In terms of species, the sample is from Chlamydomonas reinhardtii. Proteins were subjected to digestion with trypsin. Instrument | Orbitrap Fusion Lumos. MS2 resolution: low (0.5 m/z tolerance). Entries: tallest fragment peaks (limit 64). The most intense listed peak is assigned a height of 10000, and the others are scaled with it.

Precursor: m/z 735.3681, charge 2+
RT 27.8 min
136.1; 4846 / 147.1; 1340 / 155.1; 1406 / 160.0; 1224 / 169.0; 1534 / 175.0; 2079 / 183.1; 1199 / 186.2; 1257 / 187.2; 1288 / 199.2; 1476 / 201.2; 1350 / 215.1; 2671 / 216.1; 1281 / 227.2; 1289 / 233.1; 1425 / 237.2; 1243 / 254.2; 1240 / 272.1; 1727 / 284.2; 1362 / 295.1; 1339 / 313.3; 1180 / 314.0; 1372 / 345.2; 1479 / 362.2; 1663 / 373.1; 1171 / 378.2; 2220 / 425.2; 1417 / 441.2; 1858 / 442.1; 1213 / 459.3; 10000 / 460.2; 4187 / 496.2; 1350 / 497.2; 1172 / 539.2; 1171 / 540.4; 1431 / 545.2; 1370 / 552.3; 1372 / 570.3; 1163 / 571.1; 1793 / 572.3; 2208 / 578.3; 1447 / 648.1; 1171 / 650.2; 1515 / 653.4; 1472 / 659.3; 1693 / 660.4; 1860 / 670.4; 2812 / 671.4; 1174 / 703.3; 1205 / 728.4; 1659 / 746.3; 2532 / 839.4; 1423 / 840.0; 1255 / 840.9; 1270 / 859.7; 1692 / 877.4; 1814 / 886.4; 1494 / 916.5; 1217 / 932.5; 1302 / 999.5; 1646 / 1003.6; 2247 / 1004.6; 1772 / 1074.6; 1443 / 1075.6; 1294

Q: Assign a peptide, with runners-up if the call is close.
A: MTYASGLSSLPSQK (confident, 99%)

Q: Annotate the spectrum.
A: y1 +K = 147.1, y3 +SQ = 362.2, y4 +P = 459.3, y5 +L = 572.3, y6 +S = 659.3, y7 +S = 746.3, y8 +L = 859.7, y9 +G = 916.5, y10 +S = 1003.6, y11 +A = 1074.6, b2 +MT = 233.1, y3-NH3 = 345.2, y4-H2O = 441.2, b2-H2O = 215.1, b3-H2O = 378.2, imm(Y) = 136.1, y4 isotope = 460.2, y10 isotope = 1004.6

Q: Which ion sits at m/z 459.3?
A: The m/z 459.3 peak is y4, meaning the last 4 residues (PSQK), charge 1+.

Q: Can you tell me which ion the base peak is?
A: The peak at m/z 459.3 comes from y4, that is, the last 4 residues (PSQK), charge 1+.

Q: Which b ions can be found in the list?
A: b2.

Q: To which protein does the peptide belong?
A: DNA-directed RNA polymerase subunit beta N-terminal section (rpoB1, Q8HTL6), residues 533 to 546.